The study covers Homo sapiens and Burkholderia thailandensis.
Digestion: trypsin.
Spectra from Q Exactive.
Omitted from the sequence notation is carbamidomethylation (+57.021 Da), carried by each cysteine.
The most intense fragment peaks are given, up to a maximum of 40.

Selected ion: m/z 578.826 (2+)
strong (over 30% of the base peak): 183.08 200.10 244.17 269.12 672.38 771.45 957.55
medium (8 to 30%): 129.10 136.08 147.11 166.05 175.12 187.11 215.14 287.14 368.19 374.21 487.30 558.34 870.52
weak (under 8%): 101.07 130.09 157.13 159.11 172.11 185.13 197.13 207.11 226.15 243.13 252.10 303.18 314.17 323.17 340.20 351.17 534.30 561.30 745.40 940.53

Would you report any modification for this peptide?
None.

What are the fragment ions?
175.12 y1 +R
303.18 y2 +Q
374.21 y3 +A
487.30 y4 +L
558.34 y5 +A
672.38 y6 +N
771.45 y7 +V
870.52 y8 +V
957.55 y9 +S
200.10 b2 +AQ
287.14 b3 +S
534.30 y10-18^2
183.08 b2-17
269.12 b3-18
368.19 b4-18
172.11 a2
157.13 AL-28 internal
159.11 SV-28 internal
185.13 AL internal
187.11 SV internal
101.07 immonium Q

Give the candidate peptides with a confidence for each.
#1 AQSVVNALAQR: secure

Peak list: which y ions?
y1, y2, y3, y4, y5, y6, y7, y8 and y9.

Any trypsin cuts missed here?
Missed cleavages: none.

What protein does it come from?
YMGG-like Gly-zipper family protein (C7S16_2540, A0AAW9CZ08, Burkholderia thailandensis), residues 161 to 171.

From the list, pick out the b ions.
b2 and b3.